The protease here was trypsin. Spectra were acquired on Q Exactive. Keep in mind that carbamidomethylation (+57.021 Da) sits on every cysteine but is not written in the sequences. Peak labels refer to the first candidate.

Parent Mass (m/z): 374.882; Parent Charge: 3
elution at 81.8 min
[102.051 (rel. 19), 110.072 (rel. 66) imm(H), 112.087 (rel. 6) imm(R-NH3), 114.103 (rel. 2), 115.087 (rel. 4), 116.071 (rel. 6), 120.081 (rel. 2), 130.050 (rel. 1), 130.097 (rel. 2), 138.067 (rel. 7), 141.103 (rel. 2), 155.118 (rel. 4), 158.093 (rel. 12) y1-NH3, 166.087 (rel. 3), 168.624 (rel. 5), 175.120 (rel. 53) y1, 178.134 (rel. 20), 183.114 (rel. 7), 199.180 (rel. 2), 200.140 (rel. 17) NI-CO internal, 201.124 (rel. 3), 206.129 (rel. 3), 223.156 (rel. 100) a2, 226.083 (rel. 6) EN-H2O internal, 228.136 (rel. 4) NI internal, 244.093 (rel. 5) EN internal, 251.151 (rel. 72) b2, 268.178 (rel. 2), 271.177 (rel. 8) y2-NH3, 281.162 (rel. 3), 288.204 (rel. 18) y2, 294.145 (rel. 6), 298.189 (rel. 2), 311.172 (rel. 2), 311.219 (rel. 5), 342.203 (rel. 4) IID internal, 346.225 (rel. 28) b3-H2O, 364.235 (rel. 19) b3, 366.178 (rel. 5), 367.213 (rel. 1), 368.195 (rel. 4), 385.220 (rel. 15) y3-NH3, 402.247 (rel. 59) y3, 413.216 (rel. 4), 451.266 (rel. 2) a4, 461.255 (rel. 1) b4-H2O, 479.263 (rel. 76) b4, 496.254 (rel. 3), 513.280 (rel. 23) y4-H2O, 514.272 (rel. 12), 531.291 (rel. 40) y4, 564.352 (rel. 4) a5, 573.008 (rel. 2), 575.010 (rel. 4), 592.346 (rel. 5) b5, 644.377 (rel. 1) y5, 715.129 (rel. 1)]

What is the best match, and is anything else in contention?
HIIDIENIR (99%)